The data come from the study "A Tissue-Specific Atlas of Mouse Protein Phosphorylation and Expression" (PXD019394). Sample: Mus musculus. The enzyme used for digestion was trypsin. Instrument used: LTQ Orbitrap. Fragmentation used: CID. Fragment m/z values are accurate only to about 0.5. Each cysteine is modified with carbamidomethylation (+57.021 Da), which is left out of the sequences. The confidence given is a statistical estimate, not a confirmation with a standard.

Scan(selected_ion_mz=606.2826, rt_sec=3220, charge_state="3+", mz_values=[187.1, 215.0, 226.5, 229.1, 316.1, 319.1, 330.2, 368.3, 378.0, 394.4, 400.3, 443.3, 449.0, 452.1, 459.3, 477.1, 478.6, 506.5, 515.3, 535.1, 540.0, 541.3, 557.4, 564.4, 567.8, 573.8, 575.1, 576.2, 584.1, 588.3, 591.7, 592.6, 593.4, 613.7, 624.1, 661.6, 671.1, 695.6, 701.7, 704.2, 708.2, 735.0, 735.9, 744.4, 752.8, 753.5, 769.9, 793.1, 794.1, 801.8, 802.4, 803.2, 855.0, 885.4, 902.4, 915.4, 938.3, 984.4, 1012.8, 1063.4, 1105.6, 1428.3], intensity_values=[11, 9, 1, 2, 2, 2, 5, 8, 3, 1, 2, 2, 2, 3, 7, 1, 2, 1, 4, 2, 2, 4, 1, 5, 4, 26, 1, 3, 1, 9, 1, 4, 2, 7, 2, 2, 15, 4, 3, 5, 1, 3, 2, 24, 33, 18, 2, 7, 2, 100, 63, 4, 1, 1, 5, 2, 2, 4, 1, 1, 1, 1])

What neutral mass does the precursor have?
1815.826 Da; that is (m/z − 1.00728) times 3.

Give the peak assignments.
y_13^2+ 801.8
b_7 802.4
y_13-98^2+ 752.8
prec-98^3+ 573.8
y_12^2+ 744.4
y_11^2+ 671.1
a_2 187.1
b_2 215.0
y_6^2+ 368.3
b_3 330.2
y_7 902.4
b_7 isotope 803.2
b_10-98^2+ 541.3
y_12-98^2+ 695.6
y_3 400.3
b_8 915.4
y_6-98^2+ 319.1

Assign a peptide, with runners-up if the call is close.
1) TLDFDPLLS(ph)PAS(ph)PKR: 99%

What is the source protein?
Akirin-2 (Akirin2, B1AXD8), residues 10 to 24.